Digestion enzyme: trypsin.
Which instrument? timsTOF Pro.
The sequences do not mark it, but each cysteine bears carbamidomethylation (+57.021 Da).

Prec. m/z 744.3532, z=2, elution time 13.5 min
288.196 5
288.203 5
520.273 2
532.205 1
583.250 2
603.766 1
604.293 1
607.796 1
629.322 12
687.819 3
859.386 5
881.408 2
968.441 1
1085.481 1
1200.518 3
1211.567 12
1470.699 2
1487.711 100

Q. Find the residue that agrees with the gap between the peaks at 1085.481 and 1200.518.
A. The match is aspartate (D): gap 115.037, residue mass 115.027.

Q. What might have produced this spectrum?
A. LYKDSHDPEDLR - very likely

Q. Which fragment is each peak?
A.
* 288.20 = y2
* 629.32 = y5
* 881.41 = y7
* 968.44 = y8
* 1211.57 = y10
* 687.82 = y11(2+)
* 520.27 = b4
* 859.39 = b7
* 1085.48 = b9
* 1200.52 = b10
* 1487.71 = precursor

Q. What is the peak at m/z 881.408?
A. m/z 881.408 = y7; the last 7 residues (HDPEDLR), charge 1+.

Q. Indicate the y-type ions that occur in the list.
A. y2, y5, y7, y8, y10 and y11.

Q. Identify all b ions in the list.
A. b4, b7, b9 and b10.